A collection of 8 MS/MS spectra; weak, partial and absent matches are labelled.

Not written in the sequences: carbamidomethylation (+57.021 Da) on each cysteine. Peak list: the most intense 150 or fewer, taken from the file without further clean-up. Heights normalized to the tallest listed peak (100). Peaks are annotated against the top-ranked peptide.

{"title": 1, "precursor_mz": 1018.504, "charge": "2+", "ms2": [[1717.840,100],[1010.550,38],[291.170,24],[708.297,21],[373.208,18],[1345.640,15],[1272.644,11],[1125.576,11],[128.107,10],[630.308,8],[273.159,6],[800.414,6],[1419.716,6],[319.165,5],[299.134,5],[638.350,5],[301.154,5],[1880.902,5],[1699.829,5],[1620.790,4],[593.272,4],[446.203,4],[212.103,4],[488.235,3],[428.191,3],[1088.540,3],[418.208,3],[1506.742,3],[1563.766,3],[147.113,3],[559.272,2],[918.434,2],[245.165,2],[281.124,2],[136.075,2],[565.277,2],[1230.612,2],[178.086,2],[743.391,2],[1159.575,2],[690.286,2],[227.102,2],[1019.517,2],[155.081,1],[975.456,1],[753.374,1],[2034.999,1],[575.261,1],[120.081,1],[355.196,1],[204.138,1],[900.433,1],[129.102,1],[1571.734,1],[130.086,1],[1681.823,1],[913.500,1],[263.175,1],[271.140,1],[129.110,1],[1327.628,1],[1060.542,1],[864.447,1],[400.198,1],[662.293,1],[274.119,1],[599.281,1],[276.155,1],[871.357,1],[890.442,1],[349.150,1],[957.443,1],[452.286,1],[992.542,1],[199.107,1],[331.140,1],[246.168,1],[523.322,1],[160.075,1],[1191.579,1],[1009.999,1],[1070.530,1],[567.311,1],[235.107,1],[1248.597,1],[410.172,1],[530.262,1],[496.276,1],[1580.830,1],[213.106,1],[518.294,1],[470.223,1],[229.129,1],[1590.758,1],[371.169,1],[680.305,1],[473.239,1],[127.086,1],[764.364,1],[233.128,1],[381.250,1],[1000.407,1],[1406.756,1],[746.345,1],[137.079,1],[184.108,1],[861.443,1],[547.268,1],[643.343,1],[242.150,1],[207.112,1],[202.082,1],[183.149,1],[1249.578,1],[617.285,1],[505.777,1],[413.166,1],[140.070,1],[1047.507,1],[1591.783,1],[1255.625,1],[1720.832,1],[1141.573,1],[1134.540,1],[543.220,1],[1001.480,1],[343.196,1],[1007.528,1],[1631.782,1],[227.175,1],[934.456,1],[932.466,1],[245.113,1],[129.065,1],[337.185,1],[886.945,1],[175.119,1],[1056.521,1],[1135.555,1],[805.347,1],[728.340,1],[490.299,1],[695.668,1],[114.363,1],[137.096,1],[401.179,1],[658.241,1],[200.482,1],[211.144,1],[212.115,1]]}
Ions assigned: y1 +K (147.113) | y2 +E (276.155) | y3 +P (373.208) | y4 +D (488.235) | y5 +A (559.272) | y6 +A (630.308) | y7 +L (743.391) | y8 +G (800.414) | y9 +L (913.500) | y10 +P (1010.550) | y10 2+ (505.777) | y11 +D (1125.576) | y12 +F (1272.644) | y13 +F (1419.716) | y14 +S (1506.742) | y15 +G (1563.766) | y16 +G (1620.790) | y17 +P (1717.840) | y18 +Y (1880.902) | b2 +[+42.0106]-LY (319.165) | b4 +PG (473.239) | b5 +G (530.262) | b7 +SF (764.364) | y1-H2O (129.102) | y1-NH3 (130.086) | y3-H2O (355.196) | y4-H2O (470.223) | y10-H2O (992.542) | y12-NH3 (1255.625) | y17-H2O (1699.829) | b2-H2O (301.154) | b6-H2O (599.281) | b7-H2O (746.345) | a1 (128.107) | a2 (291.170) | int. PG-CO (127.086) | int. PG (155.081) | int. PL-CO (183.149) | int. PE-CO (199.107) | int. GGS (202.082) | int. SF-CO (207.112) | int. PL (211.144) | int. PGG (212.103) | int. PE (227.102) | int. SF (235.107) | int. GLA (242.150) | int. PGGS (299.134) | int. GGSF (349.150) | int. PLGL (381.250) | int. FFD (410.172) | int. ADPE (413.166) | int. PGGSF (446.203) | int. PLGLA (452.286) | int. PLGLAA (523.322) | int. PGGSFF (593.272) | Imm-F (120.081) | Imm-Y (136.075) | a1 isotope (129.110) | Imm-Y isotope (137.079) | int. PGG isotope (213.106)
Assignment: [+42.0106]-LYPGGSFFDPLGLAADPEK - more likely than not, 80%

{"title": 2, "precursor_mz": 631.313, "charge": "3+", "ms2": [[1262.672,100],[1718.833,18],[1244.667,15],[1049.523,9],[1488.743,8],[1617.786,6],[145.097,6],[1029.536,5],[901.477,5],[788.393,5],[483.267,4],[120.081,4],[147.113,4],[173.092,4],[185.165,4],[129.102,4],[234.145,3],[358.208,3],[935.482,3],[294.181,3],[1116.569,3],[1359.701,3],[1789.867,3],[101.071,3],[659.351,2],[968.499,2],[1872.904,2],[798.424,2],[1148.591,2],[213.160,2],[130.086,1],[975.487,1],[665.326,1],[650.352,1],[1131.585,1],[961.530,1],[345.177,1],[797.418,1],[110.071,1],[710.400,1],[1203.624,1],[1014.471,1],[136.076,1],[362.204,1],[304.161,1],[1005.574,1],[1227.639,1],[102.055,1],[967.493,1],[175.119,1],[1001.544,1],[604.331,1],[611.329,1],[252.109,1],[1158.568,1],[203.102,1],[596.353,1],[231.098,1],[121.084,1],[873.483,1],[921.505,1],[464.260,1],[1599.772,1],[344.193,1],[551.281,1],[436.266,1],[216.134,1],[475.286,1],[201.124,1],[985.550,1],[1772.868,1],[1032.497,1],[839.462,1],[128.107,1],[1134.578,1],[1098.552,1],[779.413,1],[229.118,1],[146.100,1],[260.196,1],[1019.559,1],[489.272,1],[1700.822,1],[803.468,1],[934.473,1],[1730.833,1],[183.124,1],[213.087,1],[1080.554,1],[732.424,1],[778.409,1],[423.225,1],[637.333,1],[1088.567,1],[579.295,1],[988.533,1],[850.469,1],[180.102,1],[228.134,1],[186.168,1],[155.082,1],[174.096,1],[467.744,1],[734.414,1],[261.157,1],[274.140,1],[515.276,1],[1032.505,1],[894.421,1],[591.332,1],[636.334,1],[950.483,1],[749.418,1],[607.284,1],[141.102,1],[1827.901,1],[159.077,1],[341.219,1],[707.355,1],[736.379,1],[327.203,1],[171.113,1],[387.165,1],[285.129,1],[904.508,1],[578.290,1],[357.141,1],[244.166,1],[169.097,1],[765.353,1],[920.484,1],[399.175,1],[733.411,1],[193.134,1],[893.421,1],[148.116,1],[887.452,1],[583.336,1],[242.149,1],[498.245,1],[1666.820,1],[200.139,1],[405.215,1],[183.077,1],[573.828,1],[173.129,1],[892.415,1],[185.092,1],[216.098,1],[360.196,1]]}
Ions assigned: y1 +R (175.119) | y3 +QG (360.196) | y6 +FEE (765.353) | y8 +PL (975.487) | y9 +R (1131.585) | y10 +I (1244.667) | y11 +D (1359.701) | y12 +E (1488.743) | y13 +E (1617.786) | y14 +T (1718.833) | y15 +A (1789.867) | b2 +TA (173.092) | b3 +T (274.140) | y10-NH3 (1227.639) | y13-H2O (1599.772) | y14-H2O (1700.822) | b2-H2O (155.082) | b9-H2O 2+ (498.245) | a2 (145.097) | Imm-Q (101.071) | Imm-E (102.055) | Imm-F (120.081) | Imm-F isotope (121.084) | a2 isotope (146.100) | b2 isotope (174.096)
Assignment: TATEEDIRPLFEEQGR via the M+1 peak - almost certain, 99%
PTMs: none; Calculated mass: 1889.9119 Da; Explained intensity: 26%

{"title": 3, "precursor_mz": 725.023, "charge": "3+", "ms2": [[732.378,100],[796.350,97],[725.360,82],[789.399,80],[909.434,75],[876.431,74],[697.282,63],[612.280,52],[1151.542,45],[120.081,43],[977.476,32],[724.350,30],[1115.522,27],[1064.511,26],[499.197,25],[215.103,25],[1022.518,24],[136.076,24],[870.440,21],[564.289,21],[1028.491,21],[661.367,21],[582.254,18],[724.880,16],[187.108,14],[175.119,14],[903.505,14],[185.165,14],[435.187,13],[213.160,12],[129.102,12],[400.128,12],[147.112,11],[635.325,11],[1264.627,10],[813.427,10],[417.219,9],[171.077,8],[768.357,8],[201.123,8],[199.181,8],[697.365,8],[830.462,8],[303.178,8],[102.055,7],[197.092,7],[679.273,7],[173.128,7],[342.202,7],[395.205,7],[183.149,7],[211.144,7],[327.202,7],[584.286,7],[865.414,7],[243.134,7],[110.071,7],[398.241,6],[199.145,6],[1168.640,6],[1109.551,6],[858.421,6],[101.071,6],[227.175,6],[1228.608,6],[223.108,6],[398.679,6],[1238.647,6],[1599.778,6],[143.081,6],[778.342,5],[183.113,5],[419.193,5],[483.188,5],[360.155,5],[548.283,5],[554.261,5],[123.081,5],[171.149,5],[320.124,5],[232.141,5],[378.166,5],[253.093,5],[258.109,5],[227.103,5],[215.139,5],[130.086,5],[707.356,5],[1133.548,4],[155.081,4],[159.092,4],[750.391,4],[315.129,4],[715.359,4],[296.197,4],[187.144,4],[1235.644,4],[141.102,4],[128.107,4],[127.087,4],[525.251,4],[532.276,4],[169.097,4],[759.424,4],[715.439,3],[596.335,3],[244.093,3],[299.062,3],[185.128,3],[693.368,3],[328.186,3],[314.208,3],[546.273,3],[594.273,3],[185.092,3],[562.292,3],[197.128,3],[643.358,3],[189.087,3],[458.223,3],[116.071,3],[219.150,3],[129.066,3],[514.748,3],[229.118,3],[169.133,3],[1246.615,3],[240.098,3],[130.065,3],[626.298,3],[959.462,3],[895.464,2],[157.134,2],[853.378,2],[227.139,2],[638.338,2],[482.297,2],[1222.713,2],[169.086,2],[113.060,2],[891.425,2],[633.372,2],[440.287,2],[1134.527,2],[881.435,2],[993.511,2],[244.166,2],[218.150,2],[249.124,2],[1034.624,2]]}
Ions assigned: y1 +R (175.119) | y2 +G (232.141) | y3 +A (303.178) | y4 +N (417.219) | y5 +F (564.289) | y6 +A (635.325) | y7 +P (732.378) | y8 +G (789.399) | y8 2+ (395.205) | y9 +S (876.431) | y10 +T (977.476) | y11 +S (1064.511) | y12 +S (1151.542) | y13 +L (1264.627) | b2 +[+26.0157]-TS (215.103) | b3 +Y (378.166) | b4 +G (435.187) | b5 +F (582.254) | b6 +D (697.282) | b7 +V (796.350) | b8 +L (909.434) | b9 +L (1022.518) | b10 +S (1109.551) | y9-H2O (858.421) | y10-H2O (959.462) | y12-NH3 (1134.527) | y13-H2O (1246.615) | b2-H2O (197.092) | b3-H2O (360.155) | b6-H2O (679.273) | b7-H2O (778.342) | b8-H2O (891.425) | a2 (187.108) | a5 (554.261) | a7 (768.357) | a8 (881.435) | int. AG-CO (101.071) | int. GP-CO (127.087) | int. AG (129.066) | int. PA-CO (141.102) | int. GP (155.081) | int. PA (169.097) | int. ST-H2O (171.077) | int. LS-CO (173.128) | int. LS-H2O (183.113) | int. VL-CO (185.165) | int. ST (189.087) | int. LL-CO (199.181) | int. LS (201.123) | int. VL (213.160) | int. LL (227.175) | int. LLS-H2O (296.197) | int. LLS (314.208) | int. GFD (320.124) | int. DVL (328.186) | int. GFDV (419.193) | int. YGFD (483.188) | Imm-F (120.081) | Imm-Y (136.076)
Assignment: [+26.0157]-TSYGFDVLLSSTSGPAFNAGR - highly likely, 85%
PTMs: an acetaldehyde adduct on the N-terminus; Calculated mass: 2172.0487 Da; Explained intensity: 60%

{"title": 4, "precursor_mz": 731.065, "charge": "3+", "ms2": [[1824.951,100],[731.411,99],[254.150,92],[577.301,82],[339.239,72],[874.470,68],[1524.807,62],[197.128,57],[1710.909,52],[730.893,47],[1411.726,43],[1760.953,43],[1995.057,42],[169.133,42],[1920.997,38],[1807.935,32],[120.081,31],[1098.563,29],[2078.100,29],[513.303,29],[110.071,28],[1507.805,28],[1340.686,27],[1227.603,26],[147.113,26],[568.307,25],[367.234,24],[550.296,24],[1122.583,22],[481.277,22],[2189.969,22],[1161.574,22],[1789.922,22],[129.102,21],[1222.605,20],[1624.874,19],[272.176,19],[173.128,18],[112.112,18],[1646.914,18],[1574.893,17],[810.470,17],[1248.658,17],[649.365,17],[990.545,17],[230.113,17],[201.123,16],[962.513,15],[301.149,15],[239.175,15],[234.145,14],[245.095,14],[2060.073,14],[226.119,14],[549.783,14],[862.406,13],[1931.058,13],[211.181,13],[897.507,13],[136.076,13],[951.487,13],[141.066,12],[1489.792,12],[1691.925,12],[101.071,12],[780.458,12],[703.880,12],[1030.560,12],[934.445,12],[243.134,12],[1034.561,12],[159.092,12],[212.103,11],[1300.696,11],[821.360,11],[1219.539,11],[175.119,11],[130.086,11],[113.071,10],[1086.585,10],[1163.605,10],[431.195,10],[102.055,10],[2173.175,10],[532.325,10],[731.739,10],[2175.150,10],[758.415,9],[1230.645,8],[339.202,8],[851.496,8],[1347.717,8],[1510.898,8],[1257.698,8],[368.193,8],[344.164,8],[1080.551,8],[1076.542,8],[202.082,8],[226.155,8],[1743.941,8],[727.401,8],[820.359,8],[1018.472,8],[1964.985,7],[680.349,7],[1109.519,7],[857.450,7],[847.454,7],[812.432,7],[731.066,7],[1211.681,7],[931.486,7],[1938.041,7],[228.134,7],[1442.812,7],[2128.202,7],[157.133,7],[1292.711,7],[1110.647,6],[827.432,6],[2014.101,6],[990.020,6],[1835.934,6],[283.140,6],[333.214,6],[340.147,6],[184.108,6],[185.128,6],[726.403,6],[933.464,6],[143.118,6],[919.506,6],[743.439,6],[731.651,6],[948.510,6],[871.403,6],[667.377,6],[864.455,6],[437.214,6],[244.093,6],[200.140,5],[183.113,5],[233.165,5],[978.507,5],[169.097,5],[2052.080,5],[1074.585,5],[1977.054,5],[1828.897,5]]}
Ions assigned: y1 +K (147.113) | y2 +S (234.145) | y3 +V (333.214) | y5 +PM[+15.9949] (577.301) | y8 +PSI (874.470) | y10 +HS (1098.563) | y10 2+ (549.783) | y11 +E (1227.603) | y12 +I (1340.686) | y13 +A (1411.726) | y14 +L (1524.807) | y16 +SV (1710.909) | y17 +N (1824.951) | y18 +L (1938.041) | y19 +G (1995.057) | y20 +G (2052.080) | b2 +[+26.0157]-LG (197.128) | b3 +G (254.150) | b4 +L (367.234) | b5 +N (481.277) | b6 +S (568.307) | b7 +V (667.377) | b8 +L (780.458) | b9 +A (851.496) | y1-H2O (129.102) | y1-NH3 (130.086) | y5-CH4SO (513.303) | y8-CH4SO (810.470) | y8-NH3 (857.450) | y9-CH4SO (897.507) | y10-CH4SO (1034.561) | y10-H2O (1080.551) | y11-CH4SO (1163.605) | y13-CH4SO (1347.717) | y16-CH4SO (1646.914) | y17-CH4SO (1760.953) | y17-NH3 (1807.935) | y18-NH3 (1920.997) | y19-CH4SO (1931.058) | y19-H2O (1977.054) | b6-H2O (550.296) | b7-H2O (649.365) | b13-NH3 (1300.696) | a1 (112.112) | a2 (169.133) | a3 (226.155) | a4 (339.239) | prec 3+ (731.066) | int. LA-CO (157.133) | int. SI-CO (173.128) | int. SI-H2O (183.113) | int. LA (185.128) | int. LN-CO (200.140) | int. SI (201.123) | int. NS (202.082) | int. LN (228.134) | int. IE (243.134) | int. PM[+15.9949] (245.095) | int. NSV-H2O (283.140) | int. NSV (301.149) | int. PM[+15.9949]V (344.164) | int. PM[+15.9949]VS (431.195) | Imm-E (102.055) | Imm-H (110.071)
Assignment: [+26.0157]-LGGLNSVLAIEHSPSIPM[+15.9949]VSK - highly likely, 85%
PTMs: an acetaldehyde adduct on the N-terminus and oxidation on M18; Calculated mass: 2190.1718 Da; Explained intensity: 59%

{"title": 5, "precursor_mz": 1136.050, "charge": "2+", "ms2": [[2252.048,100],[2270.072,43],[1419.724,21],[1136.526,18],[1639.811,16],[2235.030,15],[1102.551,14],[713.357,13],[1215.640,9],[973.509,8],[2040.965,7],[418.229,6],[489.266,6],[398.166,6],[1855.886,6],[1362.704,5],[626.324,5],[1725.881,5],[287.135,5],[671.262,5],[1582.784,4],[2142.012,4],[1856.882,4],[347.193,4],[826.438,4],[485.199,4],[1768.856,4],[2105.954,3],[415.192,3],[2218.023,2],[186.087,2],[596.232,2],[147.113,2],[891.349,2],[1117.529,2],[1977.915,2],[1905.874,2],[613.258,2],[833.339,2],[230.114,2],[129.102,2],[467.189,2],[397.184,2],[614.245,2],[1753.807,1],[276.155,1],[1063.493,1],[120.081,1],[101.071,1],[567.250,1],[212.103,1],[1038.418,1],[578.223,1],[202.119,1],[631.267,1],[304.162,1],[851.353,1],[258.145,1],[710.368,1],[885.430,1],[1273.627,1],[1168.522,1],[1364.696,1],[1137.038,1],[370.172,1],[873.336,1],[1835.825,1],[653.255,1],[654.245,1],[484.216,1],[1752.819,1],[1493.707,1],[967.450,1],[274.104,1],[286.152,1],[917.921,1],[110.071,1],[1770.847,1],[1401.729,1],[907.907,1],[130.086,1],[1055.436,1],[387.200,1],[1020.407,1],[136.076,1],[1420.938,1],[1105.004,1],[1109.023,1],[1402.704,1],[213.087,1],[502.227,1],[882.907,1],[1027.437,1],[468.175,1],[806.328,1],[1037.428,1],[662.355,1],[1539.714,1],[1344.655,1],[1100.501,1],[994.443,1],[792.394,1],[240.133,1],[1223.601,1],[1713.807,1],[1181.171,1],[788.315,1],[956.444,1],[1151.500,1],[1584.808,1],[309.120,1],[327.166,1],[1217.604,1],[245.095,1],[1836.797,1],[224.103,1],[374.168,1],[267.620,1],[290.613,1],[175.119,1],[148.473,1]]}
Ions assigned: y1 +K (147.113) | y2 +E (276.155) | y3 +A (347.193) | y4 +A (418.229) | y5 +A (489.266) | y6 +H (626.324) | y7 +S (713.357) | y8 +I (826.438) | y9 +F (973.509) | y10 +E (1102.551) | y11 +I (1215.640) | y12 +F (1362.704) | y13 +G (1419.724) | y13 2+ (710.368) | y14 +Y (1582.784) | y15 +G (1639.811) | y16 +E (1768.856) | y17 +S (1855.886) | y19 +GQ (2040.965) | y20 +T (2142.012) | b2 +QT (230.114) | b3 +G (287.135) | b4 +Q (415.192) | b5 +S (502.227) | b6 +E (631.267) | b8 +GY (851.353) | b10 +GF (1055.436) | b11 +I (1168.522) | y1-H2O (129.102) | y1-NH3 (130.086) | y2-H2O (258.145) | y13-NH3 (1402.704) | b2-H2O (212.103) | b2-NH3 (213.087) | b4-H2O (397.184) | b4-NH3 (398.166) | b5-H2O (484.216) | b5-NH3 (485.199) | b6-H2O (613.258) | b6-NH3 (614.245) | b7-NH3 (671.262) | b8-H2O (833.339) | b9-NH3 (891.349) | b10-H2O (1037.428) | b10-NH3 (1038.418) | b11-NH3 (1151.500) | b14-H2O (1539.714) | b17-NH3 (1835.825) | b17-H2O 2+ (917.921) | b18-H2O (1905.874) | b20-H2O (2105.954) | a1 (101.071) | a2 (202.119) | a4 (387.200) | prec (2270.072) | int. GQ (186.087) | int. SEG (274.104) | int. TGQS (374.168) | Imm-H (110.071) | Imm-F (120.081) | Imm-Y (136.076) | y17 isotope (1856.882)
Assignment: QTGQSEGYGFIEFISHAAAEK via the M+1 peak - highly likely, 90%
PTMs: none; Calculated mass: 2269.0651 Da; Explained intensity: 58%

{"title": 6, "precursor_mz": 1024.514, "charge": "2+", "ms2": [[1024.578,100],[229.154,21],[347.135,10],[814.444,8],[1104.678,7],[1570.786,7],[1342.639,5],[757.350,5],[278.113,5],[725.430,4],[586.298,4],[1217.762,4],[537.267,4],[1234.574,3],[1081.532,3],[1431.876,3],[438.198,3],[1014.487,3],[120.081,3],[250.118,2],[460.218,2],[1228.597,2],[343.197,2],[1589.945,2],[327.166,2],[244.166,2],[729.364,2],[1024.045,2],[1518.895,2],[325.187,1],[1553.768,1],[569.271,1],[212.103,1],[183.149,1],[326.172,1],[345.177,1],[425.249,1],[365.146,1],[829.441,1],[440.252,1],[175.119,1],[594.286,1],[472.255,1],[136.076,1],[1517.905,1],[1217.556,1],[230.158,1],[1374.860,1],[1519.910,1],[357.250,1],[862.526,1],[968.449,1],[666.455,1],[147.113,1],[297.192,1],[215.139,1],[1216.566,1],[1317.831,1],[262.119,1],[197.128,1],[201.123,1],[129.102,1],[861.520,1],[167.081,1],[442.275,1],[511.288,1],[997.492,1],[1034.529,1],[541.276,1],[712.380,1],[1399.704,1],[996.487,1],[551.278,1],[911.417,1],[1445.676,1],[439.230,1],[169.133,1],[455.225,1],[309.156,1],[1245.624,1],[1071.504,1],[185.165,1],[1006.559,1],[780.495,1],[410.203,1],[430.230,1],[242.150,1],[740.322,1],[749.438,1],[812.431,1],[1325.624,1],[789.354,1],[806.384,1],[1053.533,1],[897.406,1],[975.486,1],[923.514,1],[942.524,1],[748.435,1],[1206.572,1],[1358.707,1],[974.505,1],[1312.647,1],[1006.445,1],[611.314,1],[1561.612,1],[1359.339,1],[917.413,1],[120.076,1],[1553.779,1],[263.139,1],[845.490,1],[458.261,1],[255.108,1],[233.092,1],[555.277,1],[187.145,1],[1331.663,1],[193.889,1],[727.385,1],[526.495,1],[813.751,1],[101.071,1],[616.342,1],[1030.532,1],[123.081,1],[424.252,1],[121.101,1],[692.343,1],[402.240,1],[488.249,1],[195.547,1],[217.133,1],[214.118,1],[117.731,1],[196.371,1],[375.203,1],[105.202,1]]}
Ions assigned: y2 +PL (229.154) | y3 +N (343.197) | y8 (814.444) | y10 +GY (1034.529) | y15 (1570.786) | b2 +NY (278.113) | b3 +S (365.146) | b9 (1014.487) | b10 +G (1071.504) | b11 +Y (1234.574) | b14 +PGG (1445.676) | y3-H2O (325.187) | y3-NH3 (326.172) | y4-H2O (472.255) | y12-NH3 (1245.624) | y15-NH3 (1553.768) | b3-H2O (347.135) | b4-H2O (460.218) | b8-H2O (897.406) | b11-H2O (1216.566) | b11-NH3 (1217.556) | a2 (250.118) | a11 (1206.572) | int. SL (201.123) | int. PN (212.103) | int. FN (262.119) | int. PPN (309.156) | int. IFN (375.203) | int. PPNE (438.198) | int. PPNEV (537.267) | int. PGGIFN (586.298) | int. PPNEVG (594.286) | Imm-F (120.081) | Imm-Y (136.076) | y2 isotope (230.158)
Assignment: NYSLPPNEVGYPGGIFNPL - almost certain, 99%
PTMs: none; Calculated mass: 2047.0051 Da; Explained intensity: 33%

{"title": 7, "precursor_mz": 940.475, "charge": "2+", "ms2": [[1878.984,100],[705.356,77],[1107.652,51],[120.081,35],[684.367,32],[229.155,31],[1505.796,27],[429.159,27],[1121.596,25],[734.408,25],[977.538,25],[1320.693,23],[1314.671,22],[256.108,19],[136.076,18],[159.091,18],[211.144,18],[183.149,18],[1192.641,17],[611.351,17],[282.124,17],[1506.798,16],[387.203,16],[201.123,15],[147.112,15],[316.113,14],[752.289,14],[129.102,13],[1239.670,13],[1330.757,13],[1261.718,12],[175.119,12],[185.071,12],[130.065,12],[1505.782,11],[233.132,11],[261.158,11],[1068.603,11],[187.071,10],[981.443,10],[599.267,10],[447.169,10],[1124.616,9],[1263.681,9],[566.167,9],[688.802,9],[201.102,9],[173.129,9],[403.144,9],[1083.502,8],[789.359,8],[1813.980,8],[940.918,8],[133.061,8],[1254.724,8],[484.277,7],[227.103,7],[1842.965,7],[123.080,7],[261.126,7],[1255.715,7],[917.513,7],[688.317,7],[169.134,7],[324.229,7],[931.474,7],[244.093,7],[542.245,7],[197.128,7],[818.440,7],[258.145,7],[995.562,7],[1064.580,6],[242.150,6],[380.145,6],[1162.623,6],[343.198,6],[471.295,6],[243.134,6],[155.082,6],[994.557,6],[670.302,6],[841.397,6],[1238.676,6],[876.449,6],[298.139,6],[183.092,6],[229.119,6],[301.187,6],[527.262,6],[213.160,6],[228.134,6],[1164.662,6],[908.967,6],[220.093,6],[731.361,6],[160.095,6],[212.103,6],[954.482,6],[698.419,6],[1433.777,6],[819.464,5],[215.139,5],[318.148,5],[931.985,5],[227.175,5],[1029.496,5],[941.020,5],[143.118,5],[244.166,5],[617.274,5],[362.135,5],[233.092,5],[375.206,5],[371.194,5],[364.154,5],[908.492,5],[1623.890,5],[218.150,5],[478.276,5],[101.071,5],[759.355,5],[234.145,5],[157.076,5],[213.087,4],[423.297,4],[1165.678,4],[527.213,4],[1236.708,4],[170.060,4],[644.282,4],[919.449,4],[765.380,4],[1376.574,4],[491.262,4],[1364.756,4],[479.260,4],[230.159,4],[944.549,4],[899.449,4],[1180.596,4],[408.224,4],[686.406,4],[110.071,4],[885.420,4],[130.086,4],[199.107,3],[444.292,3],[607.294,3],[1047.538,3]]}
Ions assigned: y1 +K (147.112) | y2 +N (261.158) | y3 +F (408.224) | y4 +A (479.260) | y6 +PE (705.356) | y7 +I (818.440) | y8 +V (917.513) | y9 +F (1064.580) | y10 +G (1121.596) | y11 +A (1192.641) | y12 +A (1263.681) | y13 +G (1320.693) | y14 +L (1433.777) | b3 +[+42.0106]-WAM[+15.9949] (447.169) | b5 +LG (617.274) | b6 +A (688.317) | b7 +A (759.355) | y1-H2O (129.102) | y1-NH3 (130.086) | y9-NH3 (1047.538) | b2-H2O (282.124) | b3-H2O (429.159) | b4-H2O (542.245) | b5-H2O (599.267) | b6-H2O (670.302) | a1 (201.102) | prec-H2O 2+ (931.474) | int. LGA (242.150) | int. PEA (298.139) | int. M[+15.9949]LG (318.148) | int. AGFV (375.206) | Imm-F (120.081) | Imm-W (159.091) | Imm-W isotope (160.095)
Assignment: [+42.0106]-WAM[+15.9949]LGAAGFVIPEAFNK - more likely than not, 65%

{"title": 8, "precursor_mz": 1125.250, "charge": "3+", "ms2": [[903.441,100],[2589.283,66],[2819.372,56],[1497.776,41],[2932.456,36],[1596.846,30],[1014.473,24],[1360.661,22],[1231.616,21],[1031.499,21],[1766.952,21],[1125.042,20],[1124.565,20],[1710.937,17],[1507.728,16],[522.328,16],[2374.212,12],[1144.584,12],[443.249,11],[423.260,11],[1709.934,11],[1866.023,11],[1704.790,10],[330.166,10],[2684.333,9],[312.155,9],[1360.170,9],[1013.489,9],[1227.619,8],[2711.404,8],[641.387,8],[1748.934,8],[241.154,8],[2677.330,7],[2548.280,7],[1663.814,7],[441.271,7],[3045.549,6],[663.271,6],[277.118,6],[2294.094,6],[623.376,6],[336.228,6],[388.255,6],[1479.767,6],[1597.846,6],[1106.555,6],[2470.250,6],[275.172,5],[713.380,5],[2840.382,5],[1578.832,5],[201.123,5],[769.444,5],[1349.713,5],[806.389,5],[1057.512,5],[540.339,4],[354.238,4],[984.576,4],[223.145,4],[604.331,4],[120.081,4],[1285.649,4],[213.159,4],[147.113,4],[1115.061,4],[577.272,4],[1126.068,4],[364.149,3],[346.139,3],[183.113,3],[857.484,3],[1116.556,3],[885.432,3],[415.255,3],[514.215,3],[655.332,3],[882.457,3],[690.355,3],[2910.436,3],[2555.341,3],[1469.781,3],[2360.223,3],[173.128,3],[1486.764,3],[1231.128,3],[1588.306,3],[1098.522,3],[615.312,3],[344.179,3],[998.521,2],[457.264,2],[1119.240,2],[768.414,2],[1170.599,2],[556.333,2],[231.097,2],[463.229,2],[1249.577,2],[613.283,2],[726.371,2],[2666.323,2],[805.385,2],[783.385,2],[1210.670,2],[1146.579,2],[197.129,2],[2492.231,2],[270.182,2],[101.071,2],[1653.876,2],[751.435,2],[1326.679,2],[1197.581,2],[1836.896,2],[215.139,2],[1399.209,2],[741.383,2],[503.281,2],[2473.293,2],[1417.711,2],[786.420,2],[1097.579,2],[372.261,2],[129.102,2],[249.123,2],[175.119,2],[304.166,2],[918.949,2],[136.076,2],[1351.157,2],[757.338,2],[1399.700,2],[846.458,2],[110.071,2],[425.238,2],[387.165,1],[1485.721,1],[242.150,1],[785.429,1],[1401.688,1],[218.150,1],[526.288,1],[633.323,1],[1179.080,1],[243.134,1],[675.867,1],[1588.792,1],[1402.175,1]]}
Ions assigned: none made
Assignment: unknown

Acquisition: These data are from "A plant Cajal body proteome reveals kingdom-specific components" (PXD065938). Organism: Nicotiana benthamiana. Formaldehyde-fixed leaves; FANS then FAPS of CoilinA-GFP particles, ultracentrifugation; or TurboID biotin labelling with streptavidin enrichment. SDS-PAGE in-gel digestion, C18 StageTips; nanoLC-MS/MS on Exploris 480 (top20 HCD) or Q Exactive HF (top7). Digestion enzyme: trypsin. Processing: isotope clusters collapsed and converted to charge 1; other peaks left as measured.